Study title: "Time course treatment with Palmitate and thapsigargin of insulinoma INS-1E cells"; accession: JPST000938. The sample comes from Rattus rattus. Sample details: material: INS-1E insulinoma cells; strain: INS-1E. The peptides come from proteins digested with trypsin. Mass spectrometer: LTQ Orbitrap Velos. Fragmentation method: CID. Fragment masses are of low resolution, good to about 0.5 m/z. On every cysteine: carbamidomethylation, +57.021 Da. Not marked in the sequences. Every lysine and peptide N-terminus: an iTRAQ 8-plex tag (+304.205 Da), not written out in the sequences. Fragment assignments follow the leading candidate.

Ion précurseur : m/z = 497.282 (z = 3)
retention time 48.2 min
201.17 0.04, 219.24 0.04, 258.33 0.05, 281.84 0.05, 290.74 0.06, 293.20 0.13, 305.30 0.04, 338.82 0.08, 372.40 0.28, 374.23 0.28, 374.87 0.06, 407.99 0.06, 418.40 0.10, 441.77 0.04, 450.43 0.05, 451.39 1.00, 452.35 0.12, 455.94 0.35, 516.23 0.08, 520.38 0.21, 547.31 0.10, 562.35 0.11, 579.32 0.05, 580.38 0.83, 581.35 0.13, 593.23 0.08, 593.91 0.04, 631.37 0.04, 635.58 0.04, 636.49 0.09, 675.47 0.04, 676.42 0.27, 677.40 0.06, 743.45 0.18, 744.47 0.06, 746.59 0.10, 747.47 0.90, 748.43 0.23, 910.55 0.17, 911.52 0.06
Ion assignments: 451.39 = y1 +K; 580.38 = y2 +E; 290.74 = y2++; 743.45 = y3 +Y; 372.40 = y3++; 407.99 = y4++ +A; 418.40 = b1 +L; 547.31 = b2 +E; 676.42 = b3 +E; 747.47 = b4 +A; 374.23 = b4++; 910.55 = b5 +Y; 455.94 = b5++; 520.38 = b6++ +E; 562.35 = y2-H2O; 452.35 = y1 isotope; 581.35 = y2 isotope; 677.40 = b3 isotope; 744.47 = y3 isotope; 748.43 = b4 isotope; 911.52 = b5 isotope
Peptide candidates:
  LEEAYEK - 0.85
  IEEAYEK - 0.10
I/L variants: identical fragment masses.
Elemental formula: C53[13C]14H108N14[15N]2O21
Theoretical neutral mass: 1488.8285 Da
Share of listed intensity explained: 83%
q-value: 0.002
Observed mass: 1488.824 Da
Residues the ladder does not order: none